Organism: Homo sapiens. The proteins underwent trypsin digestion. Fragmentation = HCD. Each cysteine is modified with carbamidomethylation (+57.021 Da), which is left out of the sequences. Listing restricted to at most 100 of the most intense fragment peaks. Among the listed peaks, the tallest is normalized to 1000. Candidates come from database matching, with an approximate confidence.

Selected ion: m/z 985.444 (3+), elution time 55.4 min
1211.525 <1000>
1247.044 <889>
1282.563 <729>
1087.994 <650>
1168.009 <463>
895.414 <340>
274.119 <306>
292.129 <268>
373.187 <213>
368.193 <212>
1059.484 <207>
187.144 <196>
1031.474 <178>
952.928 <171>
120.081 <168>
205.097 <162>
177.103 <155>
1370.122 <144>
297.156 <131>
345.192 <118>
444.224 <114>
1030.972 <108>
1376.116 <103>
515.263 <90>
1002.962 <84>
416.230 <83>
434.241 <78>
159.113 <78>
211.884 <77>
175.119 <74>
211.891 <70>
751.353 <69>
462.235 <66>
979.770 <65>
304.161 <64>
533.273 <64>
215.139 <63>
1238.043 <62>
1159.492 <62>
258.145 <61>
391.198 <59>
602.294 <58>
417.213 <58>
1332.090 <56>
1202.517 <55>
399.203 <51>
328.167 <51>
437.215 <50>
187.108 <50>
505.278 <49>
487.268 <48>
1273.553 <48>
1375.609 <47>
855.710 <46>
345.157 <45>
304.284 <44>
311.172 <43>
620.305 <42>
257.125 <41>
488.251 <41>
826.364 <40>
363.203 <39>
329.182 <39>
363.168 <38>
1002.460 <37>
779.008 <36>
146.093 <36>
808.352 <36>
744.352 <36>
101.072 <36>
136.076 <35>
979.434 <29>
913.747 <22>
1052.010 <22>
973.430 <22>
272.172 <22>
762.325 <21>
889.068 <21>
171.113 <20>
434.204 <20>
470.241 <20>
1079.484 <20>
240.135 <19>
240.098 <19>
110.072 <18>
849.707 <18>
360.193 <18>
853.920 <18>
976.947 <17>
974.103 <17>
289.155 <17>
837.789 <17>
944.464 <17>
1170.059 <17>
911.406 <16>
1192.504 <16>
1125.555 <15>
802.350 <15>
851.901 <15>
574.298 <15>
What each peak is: y1 at 175.119 | y2 at 304.161 | y11 2+ at 744.352 | y13 2+ at 851.901 | y14 2+ at 895.414 | y15 2+ at 952.928 | y16 2+ at 1002.460 | y17 2+ at 1030.972 | y18 2+ at 1059.484 | y19 2+ at 1087.994 | y20 2+ at 1168.009 | y21 2+ at 1211.525 | y22 2+ at 1247.044 | y23 2+ at 1282.563 | y24 2+ at 1332.090 | y25 2+ at 1375.609 | b2 at 205.097 | b3 at 292.129 | b4 at 391.198 | b5 at 462.235 | b6 at 533.273 | b7 at 620.305 | y7-NH3 at 944.464 | y19-NH3 2+ at 1079.484 | y20-NH3 2+ at 1159.492 | y21-H2O 2+ at 1202.517 | y22-H2O 2+ at 1238.043 | y23-H2O 2+ at 1273.553 | b3-H2O at 274.119 | b4-H2O at 373.187 | b5-H2O at 444.224 | b6-H2O at 515.263 | b7-H2O at 602.294 | b8-H2O at 762.325 | a2 at 177.103 | a4 at 363.203 | a5 at 434.241 | a6 at 505.278 | p-H2O 3+ at 979.434 | p-NH3 3+ at 979.770 | internal-SV-CO at 159.113 | internal-VA at 171.113 | internal-SV at 187.108 | internal-SVA-H2O at 240.135 | internal-SVA at 258.145 | internal-SVAA at 329.182 | internal-SQF-H2O at 345.157 | internal-SQF at 363.168 | imm(Q) at 101.072 | imm(F) at 120.081 | imm(Y) at 136.076 | y16 2+ M+1 at 1002.962 | y17 2+ M+1 at 1031.474 | y25 2+ M+1 at 1376.116
Best match: GFSVAASCGGGVDSSQFSEYVLCREER (0.99)
Elemental formula: C123H188N36O45S2
Theoretical neutral mass: 2953.2971 Da
Intensity explained: 78%
Bonds covered: 16 of 26
Neutral mass: 2953.310 Da